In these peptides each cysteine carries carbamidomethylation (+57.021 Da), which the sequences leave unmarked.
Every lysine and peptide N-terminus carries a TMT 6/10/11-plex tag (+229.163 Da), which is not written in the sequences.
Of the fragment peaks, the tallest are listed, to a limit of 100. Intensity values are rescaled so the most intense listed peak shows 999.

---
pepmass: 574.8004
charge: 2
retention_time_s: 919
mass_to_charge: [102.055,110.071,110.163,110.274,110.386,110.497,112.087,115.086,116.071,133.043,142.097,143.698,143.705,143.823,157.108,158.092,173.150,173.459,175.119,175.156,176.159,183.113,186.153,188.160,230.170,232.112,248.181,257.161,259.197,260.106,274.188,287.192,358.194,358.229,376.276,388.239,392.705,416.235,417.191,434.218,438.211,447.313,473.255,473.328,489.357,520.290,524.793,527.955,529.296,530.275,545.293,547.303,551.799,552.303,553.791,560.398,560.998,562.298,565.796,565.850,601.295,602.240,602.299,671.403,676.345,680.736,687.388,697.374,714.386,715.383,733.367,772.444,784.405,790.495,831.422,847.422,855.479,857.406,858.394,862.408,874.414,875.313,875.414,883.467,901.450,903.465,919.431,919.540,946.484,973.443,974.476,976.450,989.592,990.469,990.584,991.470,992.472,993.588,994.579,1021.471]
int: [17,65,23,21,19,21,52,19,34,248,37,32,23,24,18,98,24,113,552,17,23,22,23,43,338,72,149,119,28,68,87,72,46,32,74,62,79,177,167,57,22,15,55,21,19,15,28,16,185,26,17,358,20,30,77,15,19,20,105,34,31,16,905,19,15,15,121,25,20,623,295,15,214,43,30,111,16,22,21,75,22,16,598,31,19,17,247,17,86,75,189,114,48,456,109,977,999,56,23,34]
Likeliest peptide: GEGEICVR - confident
Formula: C44[13C]4H82N13[15N]O16S
Monoisotopic mass: 1147.5858 Da
Precursor error: +0.3 ppm
Matched intensity: 54%
Stretches of unproven order: none
Peak annotations: 175.119 [y1] | 274.188 [y2] | 434.218 [y3] | 547.303 [y4] | 676.345 [y5] | 733.367 [y6] | 862.408 [y7] | 287.192 [b1] | 416.235 [b2] | 473.255 [b3] | 602.299 [b4] | 715.383 [b5] | 875.414 [b6] | 974.476 [b7] | 157.108 [y1-H2O] | 158.092 [y1-NH3] | 257.161 [y2-NH3] | 417.191 [y3-NH3] | 529.296 [y4-H2O] | 530.275 [y4-NH3] | 697.374 [b5-H2O] | 857.406 [b6-H2O] | 259.197 [a1] | 388.239 [a2] | 687.388 [a5] | 847.422 [a6] | 946.484 [a7] | 565.796 [precursor-H2O²⁺] | 232.112 [internal-CV-CO] | 260.106 [internal-CV] | 102.055 [E immonium] | 112.087 [R-NH3 immonium] | 133.043 [C(cam) immonium] | 230.170 [intact tag]

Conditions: Sampled organism(s): Homo sapiens. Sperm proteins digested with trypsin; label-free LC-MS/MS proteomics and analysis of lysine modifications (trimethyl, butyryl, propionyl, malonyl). Sample conditions: material: sperm from semen; clinical group: normal. Protein digestion was performed with trypsin. These are HCD spectra acquired on Orbitrap Fusion.